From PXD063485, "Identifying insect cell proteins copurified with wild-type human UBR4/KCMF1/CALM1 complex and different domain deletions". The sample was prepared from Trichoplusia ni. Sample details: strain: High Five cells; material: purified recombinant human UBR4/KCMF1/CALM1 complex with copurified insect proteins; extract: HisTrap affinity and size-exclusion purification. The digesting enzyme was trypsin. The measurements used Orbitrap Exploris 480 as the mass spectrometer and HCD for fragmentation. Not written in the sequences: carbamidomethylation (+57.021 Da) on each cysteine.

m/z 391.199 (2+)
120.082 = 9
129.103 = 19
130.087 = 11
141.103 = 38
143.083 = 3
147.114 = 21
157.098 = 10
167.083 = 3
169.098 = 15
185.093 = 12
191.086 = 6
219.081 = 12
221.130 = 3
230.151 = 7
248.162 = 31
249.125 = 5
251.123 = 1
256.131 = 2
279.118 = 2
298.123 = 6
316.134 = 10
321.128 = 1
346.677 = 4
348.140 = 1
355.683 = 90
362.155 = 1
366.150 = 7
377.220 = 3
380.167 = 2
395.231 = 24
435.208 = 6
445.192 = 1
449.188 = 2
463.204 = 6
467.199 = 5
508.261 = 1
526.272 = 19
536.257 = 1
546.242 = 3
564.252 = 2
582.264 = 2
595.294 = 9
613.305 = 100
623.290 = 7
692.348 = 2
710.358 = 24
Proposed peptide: APSMFTK, probability 99%
Mods: none
Molecular formula: C35H56N8O10S
Bonds covered: 6 of 6
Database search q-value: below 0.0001
From protein: Small ribosomal subunit protein eS1 (LOC113498677, A0A7E5W2S7)
Residues: 35-41
Species: Trichoplusia ni
Neutral mass: 780.383 Da
Peak annotations: [(120.082, "Imm-F"), (129.103, "y1-H2O"), (130.087, "y1-NH3"), (141.103, "a2"), (147.114, "y1"), (157.098, "internal-PS-CO"), (167.083, "internal-PS-H2O"), (169.098, "b2"), (185.093, "internal-PS"), (191.086, "internal-SM-CO"), (219.081, "internal-SM"), (221.130, "internal-FT-CO"), (230.151, "y2-H2O"), (248.162, "y2"), (249.125, "internal-FT"), (251.123, "internal-MF-CO"), (256.131, "b3"), (279.118, "internal-MF"), (298.123, "internal-PSM-H2O"), (316.134, "internal-PSM"), (346.677, "y6-H2O++"), (348.140, "internal-SMF-H2O"), (355.683, "y6++"), (362.155, "internal-MFT-H2O"), (366.150, "internal-SMF"), (377.220, "y3-H2O"), (380.167, "internal-MFT"), (395.231, "y3"), (463.204, "internal-PSMF"), (467.199, "internal-SMFT"), (508.261, "y4-H2O"), (526.272, "y4"), (564.252, "internal-PSMFT"), (595.294, "y5-H2O"), (613.305, "y5"), (692.348, "y6-H2O"), (710.358, "y6")]